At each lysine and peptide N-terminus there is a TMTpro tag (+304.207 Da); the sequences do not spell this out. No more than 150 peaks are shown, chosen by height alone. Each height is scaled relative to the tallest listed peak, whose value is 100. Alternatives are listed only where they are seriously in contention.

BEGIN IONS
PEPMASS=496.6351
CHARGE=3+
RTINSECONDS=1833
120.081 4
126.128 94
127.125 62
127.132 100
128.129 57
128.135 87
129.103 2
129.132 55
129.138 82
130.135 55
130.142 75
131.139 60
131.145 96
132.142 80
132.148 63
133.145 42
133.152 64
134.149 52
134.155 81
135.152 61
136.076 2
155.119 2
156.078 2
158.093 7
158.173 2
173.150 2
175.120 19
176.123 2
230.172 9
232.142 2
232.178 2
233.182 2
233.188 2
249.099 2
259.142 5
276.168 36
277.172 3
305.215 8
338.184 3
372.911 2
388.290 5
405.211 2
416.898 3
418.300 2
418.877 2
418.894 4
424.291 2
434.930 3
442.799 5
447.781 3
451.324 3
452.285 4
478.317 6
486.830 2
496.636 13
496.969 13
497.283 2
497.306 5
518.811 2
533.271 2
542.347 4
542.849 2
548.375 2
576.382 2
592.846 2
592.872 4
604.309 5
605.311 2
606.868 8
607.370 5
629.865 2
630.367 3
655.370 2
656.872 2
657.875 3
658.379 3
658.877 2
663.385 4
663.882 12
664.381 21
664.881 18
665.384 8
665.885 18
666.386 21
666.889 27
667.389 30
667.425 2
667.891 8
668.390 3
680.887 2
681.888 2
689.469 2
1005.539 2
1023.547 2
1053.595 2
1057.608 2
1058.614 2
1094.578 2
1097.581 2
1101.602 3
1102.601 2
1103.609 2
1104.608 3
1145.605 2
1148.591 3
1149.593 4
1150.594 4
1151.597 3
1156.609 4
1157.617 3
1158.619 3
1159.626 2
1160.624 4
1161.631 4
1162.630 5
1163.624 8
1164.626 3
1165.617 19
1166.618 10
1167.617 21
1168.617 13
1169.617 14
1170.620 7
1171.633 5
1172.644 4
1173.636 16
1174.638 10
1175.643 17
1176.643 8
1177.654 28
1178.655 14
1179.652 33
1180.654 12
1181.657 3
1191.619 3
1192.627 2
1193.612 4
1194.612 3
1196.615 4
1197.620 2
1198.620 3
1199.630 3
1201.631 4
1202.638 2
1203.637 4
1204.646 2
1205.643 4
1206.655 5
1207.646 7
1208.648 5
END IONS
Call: FKAQETR - 99%
Modifications: only the fixed ones; Chemical formula: C54[13C]14H112N14[15N]4O18; Precursor error: +5.5 ppm; Backbone bonds with an ion: 6 of 6; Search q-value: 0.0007; Protein: CDGSH iron-sulfur domain-containing protein 3, mitochondrial (Cisd3, B1AR13)
Peaks accounted for: 175.120 y1+ | 276.168 y2+ | 405.211 y3+ | 533.271 y4+ | 604.309 y5+ | 518.811 y6++ | 452.285 b1+ | 442.799 b2++ | 478.317 b3++ | 542.347 b4++ | 606.868 b5++ | 158.093 y1-NH3+ | 259.142 y2-NH3+ | 424.291 a1+ | 496.636 prec+++ | 120.081 imm F | 305.215 intact tag | 126.128 reporter | 127.125 reporter | 127.132 reporter | 128.129 reporter | 128.135 reporter | 129.132 reporter | 129.138 reporter | 130.135 reporter | 130.142 reporter | 131.139 reporter | 131.145 reporter | 132.142 reporter | 132.148 reporter | 133.145 reporter | 133.152 reporter | 134.149 reporter | 134.155 reporter | 135.152 reporter | 176.123 y1+ M+1 | 277.172 y2+ M+1 | 496.969 prec+++ M+1 | 497.306 prec+++ M+2 | 542.849 b4++ M+1 | 605.311 y5+ M+1 | 607.370 b5++ M+1

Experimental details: The biological source of the sample is Mus musculus. Experimental condition: run type: fraction series; material: cerebellum; fraction: 20. The digesting enzyme was trypsin. Fragment spectra were generated by HCD and measured on Orbitrap Exploris 480.